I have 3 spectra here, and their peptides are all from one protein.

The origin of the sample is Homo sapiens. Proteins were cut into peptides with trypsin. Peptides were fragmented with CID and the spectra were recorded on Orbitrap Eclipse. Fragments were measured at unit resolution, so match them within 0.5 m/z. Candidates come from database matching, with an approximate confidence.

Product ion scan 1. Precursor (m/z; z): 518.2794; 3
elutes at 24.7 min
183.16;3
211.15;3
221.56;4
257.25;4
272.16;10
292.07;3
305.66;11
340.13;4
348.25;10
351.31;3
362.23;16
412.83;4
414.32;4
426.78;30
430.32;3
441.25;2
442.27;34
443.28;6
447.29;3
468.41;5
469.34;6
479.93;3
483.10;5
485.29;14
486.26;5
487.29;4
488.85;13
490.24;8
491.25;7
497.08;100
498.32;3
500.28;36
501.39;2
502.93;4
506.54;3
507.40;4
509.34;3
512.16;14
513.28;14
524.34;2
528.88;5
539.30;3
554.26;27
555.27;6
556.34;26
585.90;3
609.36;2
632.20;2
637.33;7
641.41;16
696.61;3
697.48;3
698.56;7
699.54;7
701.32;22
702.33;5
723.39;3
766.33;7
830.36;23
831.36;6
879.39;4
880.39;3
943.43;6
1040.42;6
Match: [+304.2071]-HAPLEM[+15.9949]GPQPR [confident]
Matched peaks: 272.16 = y2, 497.08 = y4, 554.26 = y5, 701.32 = y6, 351.31 = y6++, 830.36 = y7, 943.43 = y8, 1040.42 = y9, 556.34 = y10++, 442.27 = b1, 513.28 = b2, 305.66 = b3++, 723.39 = b4, 362.23 = b4++, 426.78 = b5++, 500.28 = b6++, 528.88 = b7++, 641.41 = b9++, 414.32 = a1, 485.29 = a2, 443.28 = b1 iso1, 555.27 = y5 iso1, 702.33 = y6 iso1, 831.36 = y7 iso1

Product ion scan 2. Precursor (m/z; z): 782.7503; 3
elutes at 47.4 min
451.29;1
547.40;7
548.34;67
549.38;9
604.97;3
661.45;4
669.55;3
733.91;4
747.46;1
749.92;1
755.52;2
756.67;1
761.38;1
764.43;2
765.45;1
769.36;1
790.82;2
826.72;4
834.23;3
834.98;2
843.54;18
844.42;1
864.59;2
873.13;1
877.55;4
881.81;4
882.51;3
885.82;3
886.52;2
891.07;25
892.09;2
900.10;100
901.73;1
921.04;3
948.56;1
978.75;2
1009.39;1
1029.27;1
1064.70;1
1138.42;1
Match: AFATDSTDAEEDK[+304.2071]IPK[+304.2071] [confident]
Matched peaks: 548.34 = y2, 661.45 = y3, 547.40 = y4++, 604.97 = y5++, 669.55 = y6++, 733.91 = y7++, 877.55 = y10++, 921.04 = y11++, 978.75 = y12++, 843.54 = b13++, 900.10 = b14++, 891.07 = b14-H2O++, 549.38 = y2 iso1

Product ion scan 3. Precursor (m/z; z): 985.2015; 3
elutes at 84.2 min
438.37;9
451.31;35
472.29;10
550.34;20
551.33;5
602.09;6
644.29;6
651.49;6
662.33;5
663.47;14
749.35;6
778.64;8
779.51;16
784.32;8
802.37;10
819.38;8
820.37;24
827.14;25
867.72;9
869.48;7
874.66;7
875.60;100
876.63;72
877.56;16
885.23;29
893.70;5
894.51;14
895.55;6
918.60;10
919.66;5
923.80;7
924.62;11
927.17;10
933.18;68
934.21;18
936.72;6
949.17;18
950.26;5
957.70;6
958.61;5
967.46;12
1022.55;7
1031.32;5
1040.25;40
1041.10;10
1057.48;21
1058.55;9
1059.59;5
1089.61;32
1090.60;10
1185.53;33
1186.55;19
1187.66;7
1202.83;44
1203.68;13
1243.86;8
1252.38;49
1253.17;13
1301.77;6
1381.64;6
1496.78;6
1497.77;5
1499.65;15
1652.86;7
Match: DYIDHVSQVQPVDGVVLVDPDLVK[+304.2071] [confident]
Matched peaks: 451.31 = y1, 550.34 = y2, 663.47 = y3, 875.60 = y5, 438.37 = y5++, 1089.61 = y7, 602.09 = y8++, 1301.77 = y9, 651.49 = y9++, 885.23 = y14++, 949.17 = y15++, 644.29 = b5, 1057.48 = b9, 1185.53 = b10, 1381.64 = b12, 1496.78 = b13, 749.35 = b13++, 1652.86 = b15, 827.14 = b15++, 933.18 = b17++, 1040.25 = b19++, 1252.38 = b23++, 802.37 = a7, 1202.83 = b22++ or y8, 551.33 = y2 iso1, 1058.55 = b9 iso1, 1090.60 = y7 iso1, 1186.55 = b10 iso1, 1497.77 = b13 iso1

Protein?
S-arrestin (SAG, P10523).

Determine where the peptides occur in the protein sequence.
DYIDHVSQVQPVDGVVLVDPDLVK (34-57), AFATDSTDAEEDKIPK (155-170), HAPLEMGPQPR (183-193).

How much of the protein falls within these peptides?
They cover 51 of 405 residues (13%).